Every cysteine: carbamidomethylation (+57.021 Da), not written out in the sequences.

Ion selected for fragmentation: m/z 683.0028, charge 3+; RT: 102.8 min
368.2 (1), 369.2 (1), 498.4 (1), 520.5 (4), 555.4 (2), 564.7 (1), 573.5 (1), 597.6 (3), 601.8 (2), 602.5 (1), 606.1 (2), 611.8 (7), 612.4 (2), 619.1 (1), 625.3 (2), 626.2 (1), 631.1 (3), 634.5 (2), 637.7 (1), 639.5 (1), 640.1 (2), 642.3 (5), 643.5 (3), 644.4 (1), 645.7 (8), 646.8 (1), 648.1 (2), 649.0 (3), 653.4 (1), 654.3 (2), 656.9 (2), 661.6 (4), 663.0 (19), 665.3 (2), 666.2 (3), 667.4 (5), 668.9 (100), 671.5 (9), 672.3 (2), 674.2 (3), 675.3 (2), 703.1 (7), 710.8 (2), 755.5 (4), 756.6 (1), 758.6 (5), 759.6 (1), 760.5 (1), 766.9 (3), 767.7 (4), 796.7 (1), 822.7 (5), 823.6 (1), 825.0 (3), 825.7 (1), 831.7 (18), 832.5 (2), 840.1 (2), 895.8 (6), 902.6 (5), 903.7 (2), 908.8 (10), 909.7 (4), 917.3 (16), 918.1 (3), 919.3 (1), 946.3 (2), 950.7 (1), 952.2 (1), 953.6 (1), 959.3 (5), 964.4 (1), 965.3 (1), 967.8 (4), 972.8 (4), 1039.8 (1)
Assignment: [Carbamyl]-LTKEQAMYHFLSGYTSK (65%); alternatively LTK[Carbamyl]EQAMYHFLSGYTSK (25%)
Precursor neutral mass: 2045.987 Da
Peak annotations (first sequence): 831.7 is y14++, 703.1 is y12++, 895.8 is y15++, 902.6 is y8, 642.3 is y6, 667.4 is y11++, 520.5 is y9++, 755.5 is y7, 555.4 is y5, 903.7 is y8 iso1, 756.6 is y7 iso1

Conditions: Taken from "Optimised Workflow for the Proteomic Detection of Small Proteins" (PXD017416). Derived from Bacillus subtilis subsp. subtilis str. 168. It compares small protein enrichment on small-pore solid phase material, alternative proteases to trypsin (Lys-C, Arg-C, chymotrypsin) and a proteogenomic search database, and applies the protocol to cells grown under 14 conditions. Sample details: strain: 168 trp+; material: cells; extract: Lys-C digest; method: LTQ Orbitrap Elite, CID. Digested with trypsin. The data were collected using CID fragmentation. Fragment m/z values are accurate only to about 0.5.